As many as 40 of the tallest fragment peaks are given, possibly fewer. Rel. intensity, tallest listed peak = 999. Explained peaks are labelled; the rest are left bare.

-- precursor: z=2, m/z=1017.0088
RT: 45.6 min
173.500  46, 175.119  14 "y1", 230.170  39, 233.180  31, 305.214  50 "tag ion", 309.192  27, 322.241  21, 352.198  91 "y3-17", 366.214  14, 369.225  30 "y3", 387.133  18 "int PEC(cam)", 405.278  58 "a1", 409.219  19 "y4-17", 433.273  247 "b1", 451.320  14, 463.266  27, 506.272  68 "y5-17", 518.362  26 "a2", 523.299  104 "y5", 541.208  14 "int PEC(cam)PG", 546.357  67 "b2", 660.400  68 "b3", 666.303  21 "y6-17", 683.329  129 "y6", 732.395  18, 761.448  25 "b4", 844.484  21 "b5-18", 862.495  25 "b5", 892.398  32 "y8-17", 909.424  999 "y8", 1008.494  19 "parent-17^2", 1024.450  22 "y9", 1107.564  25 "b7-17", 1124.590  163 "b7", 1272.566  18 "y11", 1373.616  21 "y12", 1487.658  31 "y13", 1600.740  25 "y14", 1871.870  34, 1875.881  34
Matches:
- (tmtpro)-QLNTTFDPEC(cam)PGPPR (confidence 99%)
Modified residues: a TMTpro tag on the N-terminus and carbamidomethylation on C10
Molecular formula: C82[13C]7H138N22[15N]2O28S
Mass error: +1.1 ppm
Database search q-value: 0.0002
From protein: Phosphoinositide phospholipase C (Plcd3, A0ABK0LMR7)
Measured neutral mass: 2032.003 Da
Order not fixed by the main ion series: P8-E9, P11-G12

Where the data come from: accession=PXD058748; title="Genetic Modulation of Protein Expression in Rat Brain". Taxonomy: Rattus norvegicus. Experimental condition: material: whole brain. Digested with trypsin. Spectra from Orbitrap Fusion, fragmentation method HCD.